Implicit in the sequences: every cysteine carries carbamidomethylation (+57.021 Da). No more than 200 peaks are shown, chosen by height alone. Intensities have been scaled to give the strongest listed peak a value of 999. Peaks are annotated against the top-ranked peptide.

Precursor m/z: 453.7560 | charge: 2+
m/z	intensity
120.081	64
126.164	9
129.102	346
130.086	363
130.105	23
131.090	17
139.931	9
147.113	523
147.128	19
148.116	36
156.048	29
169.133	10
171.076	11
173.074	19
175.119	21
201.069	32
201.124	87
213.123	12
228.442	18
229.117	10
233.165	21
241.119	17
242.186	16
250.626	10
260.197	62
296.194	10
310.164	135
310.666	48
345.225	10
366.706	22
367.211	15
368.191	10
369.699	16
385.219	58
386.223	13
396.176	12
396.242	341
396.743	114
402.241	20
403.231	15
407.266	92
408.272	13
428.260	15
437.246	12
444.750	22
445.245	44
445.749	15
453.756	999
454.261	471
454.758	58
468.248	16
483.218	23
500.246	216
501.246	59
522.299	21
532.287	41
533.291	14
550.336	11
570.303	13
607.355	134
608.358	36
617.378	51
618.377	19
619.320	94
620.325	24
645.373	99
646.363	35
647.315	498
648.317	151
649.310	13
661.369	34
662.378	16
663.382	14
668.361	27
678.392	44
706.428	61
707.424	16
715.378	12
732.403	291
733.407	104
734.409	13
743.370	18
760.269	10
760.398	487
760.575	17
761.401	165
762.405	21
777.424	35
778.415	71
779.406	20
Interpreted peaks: 147.11 -> y1; 260.20 -> y2; 407.27 -> y3; 678.39 -> y5; 396.24 -> y6++; 229.12 -> b2; 385.22 -> b3; 500.25 -> b4; 250.63 -> b4++; 647.32 -> b5; 760.40 -> b6; 129.10 -> y1-H2O; 130.09 -> y1-NH3; 242.19 -> y2-H2O; 661.37 -> y5-NH3; 368.19 -> b3-NH3; 483.22 -> b4-NH3; 743.37 -> b6-NH3; 201.12 -> a2; 619.32 -> a5; 732.40 -> a6; 444.75 -> parent-H2O++; 445.25 -> parent-NH3++; 453.76 -> parent++; 532.29 -> int. LRDF; 120.08 -> imm F; 130.11 -> y1-H2O M+1; 131.09 -> y1-NH3 M+1; 148.12 -> y1 M+1; 386.22 -> b3 M+1; 396.74 -> y6++ M+1; 408.27 -> y3 M+1; 445.75 -> parent-NH3++ M+1; 454.26 -> parent++ M+1; 501.25 -> b4 M+1; 533.29 -> int. LRDF M+1; 620.33 -> a5 M+1; 648.32 -> b5 M+1; 662.38 -> y5-NH3 M+1; 733.41 -> a6 M+1; 734.41 -> a6 M+2; 761.40 -> b6 M+1; 762.41 -> b6 M+2
Proposed peptide: DLRDFLK
ID confidence: near certain
Close rivals: none in contention
Modifications: none
Formula: C41H67N11O12
Explained intensity: 82%
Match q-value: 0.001
Order taken from the database: none

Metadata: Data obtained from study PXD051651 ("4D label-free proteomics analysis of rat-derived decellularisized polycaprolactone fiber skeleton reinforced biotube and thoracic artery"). Sample source (organism): Rattus norvegicus. Conditions of this sample: material: decellularized polycaprolactone fiber reinforced biotube. The proteins were cleaved with trypsin. Precursors were fragmented using HCD; instrument: Orbitrap Fusion.